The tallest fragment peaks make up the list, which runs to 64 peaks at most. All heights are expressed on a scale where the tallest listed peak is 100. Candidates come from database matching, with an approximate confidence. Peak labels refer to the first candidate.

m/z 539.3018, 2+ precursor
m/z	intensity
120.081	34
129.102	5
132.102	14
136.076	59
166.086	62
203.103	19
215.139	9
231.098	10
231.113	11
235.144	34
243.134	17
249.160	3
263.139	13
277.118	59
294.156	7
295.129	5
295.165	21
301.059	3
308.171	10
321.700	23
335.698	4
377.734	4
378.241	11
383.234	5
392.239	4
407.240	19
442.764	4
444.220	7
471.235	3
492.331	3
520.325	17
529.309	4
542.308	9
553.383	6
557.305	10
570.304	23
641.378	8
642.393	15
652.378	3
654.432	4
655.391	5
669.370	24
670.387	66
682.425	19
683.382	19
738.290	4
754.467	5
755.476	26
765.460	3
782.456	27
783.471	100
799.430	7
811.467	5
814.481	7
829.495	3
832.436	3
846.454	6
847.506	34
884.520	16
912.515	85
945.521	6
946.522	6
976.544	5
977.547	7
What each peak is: 120.081 Imm-F, 166.086 y1, 203.103 a2, 215.139 internal-LE-CO, 231.098 b2, 243.134 internal-LE, 277.118 y2-H2O, 295.129 y2, 335.698 b6(2+), 383.234 b7-H2O(2+), 392.239 b7(2+), 444.220 b4, 529.309 a5, 557.305 b5, 642.393 a6, 652.378 b6-H2O, 670.387 b6, 755.476 a7, 765.460 b7-H2O, 783.471 b7, 829.495 y7-H2O, 847.506 y7, 884.520 a8, 912.515 b8, 976.544 y8
Sequence: TEGRLILEF
Confidence: confident, 99%
Modified residues: none
Elemental formula: C49H80N12O15
Theoretical neutral mass: 1076.5866 Da
Error: +2.3 ppm
Share of listed intensity explained: 57%
Backbone bonds with an ion: 7 of 8
Source protein: LIM domain-binding protein 2 (LDB2, O43679)
Position in protein: 139-147
Measured neutral mass: 1076.589 Da
Order not shown by the fragments: G3-R4
Probably co-isolated: VYLGHVIYL [z=2] - 132.102 y1, 263.139 b2, 295.165 y2, 570.304 b5, 669.370 b6, 782.456 b7, 814.481 y7, 945.521 b8, 977.547 y8

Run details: Organism of origin: Homo sapiens. Experimental condition: extract: HLA-I bound peptides (immunoprecipitation). Enzyme: none (no digestion step). Instrument and fragmentation method: Orbitrap Fusion Lumos, HCD.